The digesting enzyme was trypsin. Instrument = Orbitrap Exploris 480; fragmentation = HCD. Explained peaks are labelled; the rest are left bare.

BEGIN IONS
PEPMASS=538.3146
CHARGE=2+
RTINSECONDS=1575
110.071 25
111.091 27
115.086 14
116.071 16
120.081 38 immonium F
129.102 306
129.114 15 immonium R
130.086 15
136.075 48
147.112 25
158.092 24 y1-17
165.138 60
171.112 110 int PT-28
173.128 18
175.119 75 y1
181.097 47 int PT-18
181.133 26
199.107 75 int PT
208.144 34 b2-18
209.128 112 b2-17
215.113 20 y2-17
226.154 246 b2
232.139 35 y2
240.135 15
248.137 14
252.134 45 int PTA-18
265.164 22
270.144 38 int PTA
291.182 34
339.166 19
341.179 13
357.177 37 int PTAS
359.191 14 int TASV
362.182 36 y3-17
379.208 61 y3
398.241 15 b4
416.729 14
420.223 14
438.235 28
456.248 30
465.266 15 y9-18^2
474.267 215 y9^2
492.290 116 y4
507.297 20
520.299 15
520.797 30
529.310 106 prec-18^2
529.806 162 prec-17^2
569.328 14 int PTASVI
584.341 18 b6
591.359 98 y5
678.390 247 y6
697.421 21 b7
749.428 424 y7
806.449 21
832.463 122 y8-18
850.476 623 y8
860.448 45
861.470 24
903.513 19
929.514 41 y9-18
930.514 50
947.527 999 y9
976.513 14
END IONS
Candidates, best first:
* KPTASVIFGR (99%)
PTMs: none
Calculated mass: 1074.6186 Da
Explained intensity: 81%
Cleavages seen: 9 of 9
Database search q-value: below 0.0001